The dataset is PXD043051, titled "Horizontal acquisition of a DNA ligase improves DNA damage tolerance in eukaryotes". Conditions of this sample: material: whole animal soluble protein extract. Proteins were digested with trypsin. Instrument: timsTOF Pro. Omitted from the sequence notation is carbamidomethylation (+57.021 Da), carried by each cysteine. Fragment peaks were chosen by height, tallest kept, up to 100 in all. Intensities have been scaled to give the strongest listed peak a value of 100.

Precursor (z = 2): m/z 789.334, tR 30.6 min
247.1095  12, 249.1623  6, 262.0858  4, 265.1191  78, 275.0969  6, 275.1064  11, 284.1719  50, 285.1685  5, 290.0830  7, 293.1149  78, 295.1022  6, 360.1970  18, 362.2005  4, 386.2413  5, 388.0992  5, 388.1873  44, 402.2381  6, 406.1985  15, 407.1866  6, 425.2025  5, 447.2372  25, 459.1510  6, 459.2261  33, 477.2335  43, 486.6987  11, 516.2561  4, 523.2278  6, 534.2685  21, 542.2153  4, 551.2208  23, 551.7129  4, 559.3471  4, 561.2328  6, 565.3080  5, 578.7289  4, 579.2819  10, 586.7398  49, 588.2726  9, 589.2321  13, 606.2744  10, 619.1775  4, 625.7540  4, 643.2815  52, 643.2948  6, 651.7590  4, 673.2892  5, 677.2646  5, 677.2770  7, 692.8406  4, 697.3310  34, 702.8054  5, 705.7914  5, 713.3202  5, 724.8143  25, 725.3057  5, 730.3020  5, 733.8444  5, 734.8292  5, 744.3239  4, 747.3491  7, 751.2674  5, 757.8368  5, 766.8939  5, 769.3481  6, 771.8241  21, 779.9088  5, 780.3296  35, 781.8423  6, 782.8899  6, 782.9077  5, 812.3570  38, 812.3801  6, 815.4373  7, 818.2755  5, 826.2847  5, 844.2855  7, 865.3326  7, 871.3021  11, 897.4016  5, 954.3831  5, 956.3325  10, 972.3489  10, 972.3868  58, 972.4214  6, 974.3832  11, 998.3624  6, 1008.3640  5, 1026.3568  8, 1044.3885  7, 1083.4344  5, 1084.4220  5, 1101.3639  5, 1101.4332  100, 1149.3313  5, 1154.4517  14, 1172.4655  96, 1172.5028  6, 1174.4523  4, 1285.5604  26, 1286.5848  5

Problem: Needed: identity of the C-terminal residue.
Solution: Lysine, K.

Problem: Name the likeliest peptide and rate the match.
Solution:
- EYLAECDYSYHK	99%

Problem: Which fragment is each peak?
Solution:
- 262.0858: EC-CO internal
- 265.1191: a2
- 275.1064: b2-H2O
- 284.1719: y2
- 290.0830: EC internal
- 293.1149: b2
- 388.1873: b3-H2O
- 406.1985: b3
- 447.2372: y3
- 459.2261: b4-H2O
- 477.2335: b4
- 486.6987: y7++
- 516.2561: y4-H2O
- 534.2685: y4
- 542.2153: y8-H2O++
- 551.2208: y8++
- 586.7398: y9++
- 588.2726: b5-H2O
- 606.2744: b5
- 643.2815: y10++
- 697.3310: y5
- 724.8143: y11++
- 780.3296: precursor-H2O++
- 812.3570: y6
- 954.3831: y7-H2O
- 972.3868: y7
- 1044.3885: b8
- 1083.4344: y8-H2O
- 1101.4332: y8
- 1154.4517: y9-H2O
- 1172.4655: y9
- 1285.5604: y10

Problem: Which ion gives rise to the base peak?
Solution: That's y8 at m/z 1101.4332, in other words the last 8 residues (ECDYSYHK), charge 1+.